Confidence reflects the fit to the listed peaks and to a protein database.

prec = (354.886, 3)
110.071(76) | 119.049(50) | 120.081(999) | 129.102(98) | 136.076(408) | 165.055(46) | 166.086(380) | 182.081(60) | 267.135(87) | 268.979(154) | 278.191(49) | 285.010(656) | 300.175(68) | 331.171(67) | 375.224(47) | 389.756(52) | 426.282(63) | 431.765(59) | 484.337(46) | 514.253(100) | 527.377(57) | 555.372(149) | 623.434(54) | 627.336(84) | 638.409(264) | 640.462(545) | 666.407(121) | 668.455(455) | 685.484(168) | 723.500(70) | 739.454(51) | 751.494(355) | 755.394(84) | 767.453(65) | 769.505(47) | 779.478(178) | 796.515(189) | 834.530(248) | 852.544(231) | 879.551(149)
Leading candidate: RKKAAIQTF, 99%
PTMs: none; Matched intensity: 44%; Bonds covered: 5 of 8; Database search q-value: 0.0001; Order taken from the database: R1-A4
Annotated peaks:
110.071(76) "unknown" | 119.049(50) "unknown" | 120.081(999) "F immonium" | 129.102(98) "unknown" | 136.076(408) "unknown" | 165.055(46) "unknown" | 166.086(380) "y1" | 182.081(60) "unknown" | 267.135(87) "y2" | 268.979(154) "unknown" | 278.191(49) "b5(2+)" | 285.010(656) "unknown" | 300.175(68) "unknown" | 331.171(67) "unknown" | 375.224(47) "unknown" | 389.756(52) "b7-18(2+)" | 426.282(63) "unknown" | 431.765(59) "unknown" | 484.337(46) "b4" | 514.253(100) "unknown" | 527.377(57) "a5" | 555.372(149) "b5" | 623.434(54) "unknown" | 627.336(84) "unknown" | 638.409(264) "unknown" | 640.462(545) "a6" | 666.407(121) "unknown" | 668.455(455) "b6" | 685.484(168) "unknown" | 723.500(70) "unknown" | 739.454(51) "unknown" | 751.494(355) "unknown" | 755.394(84) "unknown" | 767.453(65) "unknown" | 769.505(47) "unknown" | 779.478(178) "unknown" | 796.515(189) "b7" | 834.530(248) "unknown" | 852.544(231) "unknown" | 879.551(149) "b8-18"

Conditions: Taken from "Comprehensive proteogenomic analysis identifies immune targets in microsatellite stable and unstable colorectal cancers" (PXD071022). This sample is of Homo sapiens origin. Undigested sample; no protease applied. Instrument for these spectra: Orbitrap Ascend.